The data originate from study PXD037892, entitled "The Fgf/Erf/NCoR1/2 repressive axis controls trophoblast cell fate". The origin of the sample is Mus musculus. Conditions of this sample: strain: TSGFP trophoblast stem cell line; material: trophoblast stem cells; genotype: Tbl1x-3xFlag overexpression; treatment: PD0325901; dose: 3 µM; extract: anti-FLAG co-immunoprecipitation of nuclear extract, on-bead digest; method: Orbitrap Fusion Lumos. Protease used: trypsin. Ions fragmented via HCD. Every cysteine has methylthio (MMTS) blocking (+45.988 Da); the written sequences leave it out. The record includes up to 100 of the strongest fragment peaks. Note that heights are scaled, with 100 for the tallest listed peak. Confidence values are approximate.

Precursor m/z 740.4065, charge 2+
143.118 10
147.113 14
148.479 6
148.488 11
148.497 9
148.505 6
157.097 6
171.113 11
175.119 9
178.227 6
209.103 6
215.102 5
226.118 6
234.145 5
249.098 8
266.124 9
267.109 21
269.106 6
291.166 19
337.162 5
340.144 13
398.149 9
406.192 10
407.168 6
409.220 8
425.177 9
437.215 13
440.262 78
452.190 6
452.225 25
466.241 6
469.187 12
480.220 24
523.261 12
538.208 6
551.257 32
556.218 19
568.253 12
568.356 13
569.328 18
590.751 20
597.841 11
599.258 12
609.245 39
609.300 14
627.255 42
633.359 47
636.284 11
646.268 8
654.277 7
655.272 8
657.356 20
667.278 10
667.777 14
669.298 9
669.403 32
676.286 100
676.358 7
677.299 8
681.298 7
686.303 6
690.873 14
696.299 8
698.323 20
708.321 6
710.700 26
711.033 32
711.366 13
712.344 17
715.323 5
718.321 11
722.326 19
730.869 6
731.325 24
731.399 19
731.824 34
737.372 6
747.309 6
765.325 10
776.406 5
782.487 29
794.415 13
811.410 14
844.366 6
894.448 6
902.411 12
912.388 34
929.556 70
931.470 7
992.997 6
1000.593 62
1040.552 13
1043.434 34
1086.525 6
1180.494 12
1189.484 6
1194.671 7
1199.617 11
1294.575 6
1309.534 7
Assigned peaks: 175.119 [y1+ +R], 440.262 [y4+ +PPA], 568.356 [y5+ +K], 669.403 [y6+ +T], 782.487 [y7+ +L], 929.556 [y8+ +F], 1000.593 [y9+ +A], 569.328 [y10++ +H], 1194.671 [y11+ +G], 597.841 [y11++], 633.359 [y12++ +A], 690.873 [y13++ +D], 215.102 [b2+ +VD], 480.220 [b5+ +AGH], 551.257 [b6+ +A], 698.323 [b7+ +F], 811.410 [b8+ +L], 1040.552 [b10+ +TK], 894.448 [b9-H2O+], 452.225 [a5+], 523.261 [a6+], 731.399 [precursor-H2O++], 266.124 [int(AGH)], 337.162 [int(AGHA)]
Top hit: VDAGHAFLTKPPAR
Reliability: 0.99
Modified residues: none
Calculated monoisotopic mass: 1478.7994 Da
Error: -0.6 ppm
Cleavages seen: 11 of 13
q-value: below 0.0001